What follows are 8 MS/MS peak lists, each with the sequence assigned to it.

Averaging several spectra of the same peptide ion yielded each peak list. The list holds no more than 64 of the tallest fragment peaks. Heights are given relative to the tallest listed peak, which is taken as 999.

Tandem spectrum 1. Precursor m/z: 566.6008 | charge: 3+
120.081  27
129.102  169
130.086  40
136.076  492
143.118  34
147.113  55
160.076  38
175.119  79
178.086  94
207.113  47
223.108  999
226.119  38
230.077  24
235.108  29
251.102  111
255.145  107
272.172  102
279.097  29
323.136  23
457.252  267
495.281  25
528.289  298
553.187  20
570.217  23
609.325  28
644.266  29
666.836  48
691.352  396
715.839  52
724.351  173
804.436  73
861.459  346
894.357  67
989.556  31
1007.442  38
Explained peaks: 175.12 -> y1+, 272.17 -> y2+, 457.25 -> y4+, 528.29 -> y5+, 691.35 -> y6+, 804.44 -> y7+, 861.46 -> y8+, 989.56 -> y9+, 495.28 -> y9++, 609.33 -> y11++, 666.84 -> y12++, 724.35 -> y13++, 251.10 -> b2+, 894.36 -> b8+, 1007.44 -> b9+, 255.15 -> y2-NH3+, 715.84 -> y13-NH3++, 223.11 -> a2+, 207.11 -> int(YA-CO), 226.12 -> int(QP), 230.08 -> int(DN), 235.11 -> int(YA), 279.10 -> int(YD), 136.08 -> Y immonium
Likeliest peptide: SYDDNNKGIYAGQPR, probability 0.99
Modifications: none | Calculated monoisotopic mass: 1696.7805 Da | Explained intensity: 88%

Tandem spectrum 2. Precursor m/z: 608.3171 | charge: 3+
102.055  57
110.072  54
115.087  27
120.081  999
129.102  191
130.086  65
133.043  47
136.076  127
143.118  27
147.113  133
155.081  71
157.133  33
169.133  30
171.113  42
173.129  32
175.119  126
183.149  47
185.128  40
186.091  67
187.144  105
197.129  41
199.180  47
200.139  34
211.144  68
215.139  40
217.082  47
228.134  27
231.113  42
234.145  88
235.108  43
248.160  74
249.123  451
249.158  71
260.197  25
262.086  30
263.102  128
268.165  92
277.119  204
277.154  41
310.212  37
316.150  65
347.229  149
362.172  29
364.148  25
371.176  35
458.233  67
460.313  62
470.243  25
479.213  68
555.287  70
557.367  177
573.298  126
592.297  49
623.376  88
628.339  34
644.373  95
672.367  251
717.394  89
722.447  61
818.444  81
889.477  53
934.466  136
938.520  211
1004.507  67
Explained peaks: 147.11 -> y1+, 248.16 -> y2+, 347.23 -> y3+, 460.31 -> y4+, 557.37 -> y5+, 717.39 -> y6+, 818.44 -> y7+, 889.48 -> y8+, 1004.51 -> y9+, 573.30 -> b5+, 672.37 -> b6+, 934.47 -> b8+, 129.10 -> y1-H2O+, 130.09 -> y1-NH3+, 555.29 -> b5-H2O+, 644.37 -> a6+, 183.15 -> int(PL-CO), 187.14 -> int(LT-CO), 197.13 -> int(LT-H2O), 211.14 -> int(PL), 215.14 -> int(LT), 235.11 -> int(FD-CO), 262.09 -> int(TC[Carbamidomethyl]), 263.10 -> int(FD), 310.21 -> int(PLV), 362.17 -> int(VFD), 371.18 -> int(C[Carbamidomethyl]PL), 470.24 -> int(C[Carbamidomethyl]PLV), 120.08 -> F immonium, 133.04 -> C(cam) immonium
Likeliest peptide: SRDLTVFDATC[Carbamidomethyl]PLVTK, probability 0.99
Modifications: carbamidomethylation on C11 | Calculated monoisotopic mass: 1821.9295 Da | Explained intensity: 58%

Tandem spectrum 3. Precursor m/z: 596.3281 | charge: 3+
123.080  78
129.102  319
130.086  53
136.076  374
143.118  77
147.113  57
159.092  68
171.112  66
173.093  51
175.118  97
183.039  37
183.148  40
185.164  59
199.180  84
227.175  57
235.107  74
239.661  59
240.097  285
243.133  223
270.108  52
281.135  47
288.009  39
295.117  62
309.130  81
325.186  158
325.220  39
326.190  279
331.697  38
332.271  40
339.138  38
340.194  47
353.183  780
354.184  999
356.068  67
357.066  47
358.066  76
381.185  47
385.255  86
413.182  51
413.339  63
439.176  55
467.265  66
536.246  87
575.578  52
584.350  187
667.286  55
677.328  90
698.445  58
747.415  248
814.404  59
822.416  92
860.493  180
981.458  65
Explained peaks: 175.12 -> y1+, 385.26 -> y3+, 584.35 -> y5+, 747.42 -> y6+, 860.49 -> y7+, 173.09 -> b2+, 814.40 -> b8+, 136.08 -> Y immonium
Likeliest peptide: TALDQGDLLLYAQPIR, probability 0.90
Modifications: none | Calculated monoisotopic mass: 1785.9625 Da | Explained intensity: 19%

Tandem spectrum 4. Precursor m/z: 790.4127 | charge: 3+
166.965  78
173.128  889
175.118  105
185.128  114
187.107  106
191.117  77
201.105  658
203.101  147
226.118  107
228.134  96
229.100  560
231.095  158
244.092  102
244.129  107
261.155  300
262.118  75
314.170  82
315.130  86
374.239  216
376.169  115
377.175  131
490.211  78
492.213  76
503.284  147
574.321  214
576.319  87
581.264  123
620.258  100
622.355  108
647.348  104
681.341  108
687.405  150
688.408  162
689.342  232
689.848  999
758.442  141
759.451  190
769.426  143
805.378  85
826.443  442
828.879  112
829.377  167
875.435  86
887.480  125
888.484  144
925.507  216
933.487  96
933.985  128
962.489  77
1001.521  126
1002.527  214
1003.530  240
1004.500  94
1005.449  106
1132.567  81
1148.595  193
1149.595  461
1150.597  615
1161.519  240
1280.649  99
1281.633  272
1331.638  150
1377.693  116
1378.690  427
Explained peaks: 622.36 -> y6+, 769.43 -> y7+, 826.44 -> y8+, 925.51 -> y9+, 933.49 -> y18++, 187.11 -> b2+, 1161.52 -> b11+, 581.26 -> b11++, 1331.64 -> b13+, 933.99 -> y18++ iso1
Likeliest peptide: SVTESLKEGDDVALVGFGTFAVK, probability 0.90
Modifications: none | Calculated monoisotopic mass: 2368.2162 Da | Explained intensity: 14%

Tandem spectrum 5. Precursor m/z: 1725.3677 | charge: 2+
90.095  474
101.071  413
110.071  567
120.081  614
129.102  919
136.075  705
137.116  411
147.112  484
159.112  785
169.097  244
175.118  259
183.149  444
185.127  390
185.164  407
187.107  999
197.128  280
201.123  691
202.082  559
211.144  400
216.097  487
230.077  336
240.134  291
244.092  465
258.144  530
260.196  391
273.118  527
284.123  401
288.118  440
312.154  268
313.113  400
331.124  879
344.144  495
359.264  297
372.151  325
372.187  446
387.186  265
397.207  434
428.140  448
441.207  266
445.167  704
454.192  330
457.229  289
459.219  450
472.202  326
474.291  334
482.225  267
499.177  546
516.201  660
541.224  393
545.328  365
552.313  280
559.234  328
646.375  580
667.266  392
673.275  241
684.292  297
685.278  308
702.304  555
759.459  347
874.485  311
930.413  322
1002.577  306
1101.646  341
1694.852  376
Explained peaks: 147.11 -> y1+, 260.20 -> y2+, 359.26 -> y3+, 474.29 -> y4+, 545.33 -> y5+, 646.38 -> y6+, 759.46 -> y7+, 874.49 -> y8+, 1002.58 -> y9+, 1101.65 -> y10+, 187.11 -> b2+, 258.14 -> b3+, 372.19 -> b4+, 459.22 -> b5+, 702.30 -> b7+, 930.41 -> b9+, 129.10 -> y1-H2O+, 169.10 -> b2-H2O+, 240.13 -> b3-H2O+, 441.21 -> b5-H2O+, 684.29 -> b7-H2O+, 685.28 -> b7-NH3+, 159.11 -> a2+, 273.12 -> int(ANS), 288.12 -> int(TAD), 313.11 -> int(SQD-H2O), 331.12 -> int(SQD), 344.14 -> int(DID), 372.15 -> int(DANA), 387.19 -> int(TADV), 445.17 -> int(NSQD), 457.23 -> int(DIDL), 472.20 -> int(QDID), 101.07 -> Q immonium, 136.08 -> Y immonium
Likeliest peptide: SVANSQDIDLVVDANAVAYNSSDVKDITADVLK, probability 0.99
Modifications: none | Calculated monoisotopic mass: 3448.7209 Da | Explained intensity: 57%

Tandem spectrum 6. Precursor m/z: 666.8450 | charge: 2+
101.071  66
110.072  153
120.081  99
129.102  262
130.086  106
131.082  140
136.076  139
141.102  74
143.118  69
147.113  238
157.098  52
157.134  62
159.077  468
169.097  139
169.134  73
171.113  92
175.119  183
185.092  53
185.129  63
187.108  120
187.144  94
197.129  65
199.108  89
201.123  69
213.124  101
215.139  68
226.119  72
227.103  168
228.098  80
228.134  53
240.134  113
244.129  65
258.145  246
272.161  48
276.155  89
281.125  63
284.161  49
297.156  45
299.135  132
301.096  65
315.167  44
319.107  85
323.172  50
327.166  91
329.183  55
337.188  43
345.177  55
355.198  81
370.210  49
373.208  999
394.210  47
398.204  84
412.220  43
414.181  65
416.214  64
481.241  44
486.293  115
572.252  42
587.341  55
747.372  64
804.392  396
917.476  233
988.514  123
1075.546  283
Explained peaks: 147.11 -> y1+, 276.16 -> y2+, 373.21 -> y3+, 486.29 -> y4+, 587.34 -> y5+, 747.37 -> y6+, 804.39 -> y7+, 917.48 -> y8+, 988.51 -> y9+, 1075.55 -> y10+, 159.08 -> b2+, 258.15 -> b3+, 345.18 -> b4+, 416.21 -> b5+, 129.10 -> y1-H2O+, 130.09 -> y1-NH3+, 355.20 -> y3-H2O+, 240.13 -> b3-H2O+, 327.17 -> b4-H2O+, 398.20 -> b5-H2O+, 131.08 -> a2+, 143.12 -> int(LG-CO), 157.10 -> int(GV), 157.13 -> int(AL-CO), 169.10 -> int(VS-H2O), 171.11 -> int(LG), 185.13 -> int(AL), 187.11 -> int(VS), 187.14 -> int(TL-CO), 197.13 -> int(TL-H2O), 199.11 -> int(PE-CO), 215.14 -> int(TL), 226.12 -> int(GVS-H2O), 227.10 -> int(PE), 244.13 -> int(GVS), 272.16 -> int(SAL), 301.10 -> int(GC[Carbamidomethyl]T-H2O), 315.17 -> int(GVSA), 319.11 -> int(GC[Carbamidomethyl]T), 329.18 -> int(SALG)
Likeliest peptide: TGVSALGC[Carbamidomethyl]TLPEK, probability 0.99
Modifications: carbamidomethylation on C8 | Calculated monoisotopic mass: 1331.6755 Da | Explained intensity: 76%

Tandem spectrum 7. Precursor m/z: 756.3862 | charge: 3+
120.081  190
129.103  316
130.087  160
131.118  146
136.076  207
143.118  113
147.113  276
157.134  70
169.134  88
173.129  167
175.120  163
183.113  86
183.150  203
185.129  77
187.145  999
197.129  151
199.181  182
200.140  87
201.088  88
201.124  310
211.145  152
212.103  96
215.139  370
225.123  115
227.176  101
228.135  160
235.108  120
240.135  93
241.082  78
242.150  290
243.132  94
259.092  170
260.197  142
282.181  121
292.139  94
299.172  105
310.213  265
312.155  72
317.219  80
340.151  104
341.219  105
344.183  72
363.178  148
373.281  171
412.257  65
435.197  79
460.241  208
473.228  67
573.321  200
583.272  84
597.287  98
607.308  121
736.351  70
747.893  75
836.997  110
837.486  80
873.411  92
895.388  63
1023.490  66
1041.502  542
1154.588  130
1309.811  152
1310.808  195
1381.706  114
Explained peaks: 147.11 -> y1+, 460.24 -> y4+, 607.31 -> y5+, 736.35 -> y6+, 873.41 -> y7+, 1041.50 -> y9+, 1154.59 -> y10+, 215.14 -> b2+, 344.18 -> b3+, 473.23 -> b4+, 129.10 -> y1-H2O+, 130.09 -> y1-NH3+, 1023.49 -> y9-H2O+, 197.13 -> b2-H2O+, 187.15 -> a2+, 282.18 -> int(LPA), 435.20 -> int(PAHE), 120.08 -> F immonium
Likeliest peptide: TLEEVEAIN[Deamidated]LLPAHEFPTDK, probability 0.99
Modifications: deamidation on N9 | Calculated monoisotopic mass: 2266.1369 Da | Explained intensity: 40%

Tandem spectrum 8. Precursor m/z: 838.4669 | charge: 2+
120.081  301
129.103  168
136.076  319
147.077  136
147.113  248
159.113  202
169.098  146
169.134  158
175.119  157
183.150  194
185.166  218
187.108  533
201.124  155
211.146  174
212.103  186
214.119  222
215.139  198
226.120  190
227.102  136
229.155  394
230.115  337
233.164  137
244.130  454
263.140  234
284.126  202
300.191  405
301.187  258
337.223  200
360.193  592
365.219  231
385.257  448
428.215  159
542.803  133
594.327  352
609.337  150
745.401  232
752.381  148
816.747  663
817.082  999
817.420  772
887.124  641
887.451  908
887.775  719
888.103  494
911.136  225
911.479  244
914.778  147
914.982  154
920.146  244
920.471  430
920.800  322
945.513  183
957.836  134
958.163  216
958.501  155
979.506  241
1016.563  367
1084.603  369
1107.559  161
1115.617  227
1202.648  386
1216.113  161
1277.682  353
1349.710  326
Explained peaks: 147.11 -> y1+, 745.40 -> y7+, 979.51 -> y9+, 1107.56 -> y10+, 1277.68 -> y12+, 187.11 -> b2+, 300.19 -> b3+, 129.10 -> y1-H2O+, 1202.65 -> y11-H2O+, 169.10 -> b2-H2O+, 159.11 -> a2+, 120.08 -> F immonium
Likeliest peptide: SVLVGLQSFAEGLDLK, probability 0.90
Modifications: none | Calculated monoisotopic mass: 1674.9192 Da | Explained intensity: 17%

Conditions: The sample was obtained from Escherichia coli. Fragmentation method: HCD.